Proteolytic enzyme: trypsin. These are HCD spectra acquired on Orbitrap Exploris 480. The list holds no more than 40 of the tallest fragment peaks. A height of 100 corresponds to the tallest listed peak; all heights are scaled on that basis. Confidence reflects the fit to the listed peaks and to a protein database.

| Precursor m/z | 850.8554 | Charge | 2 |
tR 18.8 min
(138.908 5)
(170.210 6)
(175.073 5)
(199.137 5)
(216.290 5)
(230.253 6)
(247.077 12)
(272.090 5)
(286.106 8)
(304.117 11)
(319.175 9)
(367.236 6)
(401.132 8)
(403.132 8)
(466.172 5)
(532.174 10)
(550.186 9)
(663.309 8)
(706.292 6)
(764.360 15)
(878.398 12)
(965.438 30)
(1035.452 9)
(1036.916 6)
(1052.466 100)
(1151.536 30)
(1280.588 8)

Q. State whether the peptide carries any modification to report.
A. No modifications to list.

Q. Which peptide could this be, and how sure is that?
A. {"MDSSEVSSNTTNEGSR": 0.99}

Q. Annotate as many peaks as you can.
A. 1052.466 [y10], 965.438 [y9], 1151.536 [y11], 764.360 [y7], 878.398 [y8], 247.077 [b2], 304.117 [internal SSE], 532.174 [b5-H2O], 550.186 [b5], 319.175 [y3], 1035.452 [y10-NH3], 403.132 [b4-H2O], 286.106 [internal SSE-H2O], 663.309 [y6], 1280.588 [y12], 175.073 [internal SS]

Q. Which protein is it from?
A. Proteasome activator complex subunit 3 isoform X1 (LOC113498463, A0A7E5W0X8), residues 82 to 97.

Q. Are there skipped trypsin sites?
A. It has none.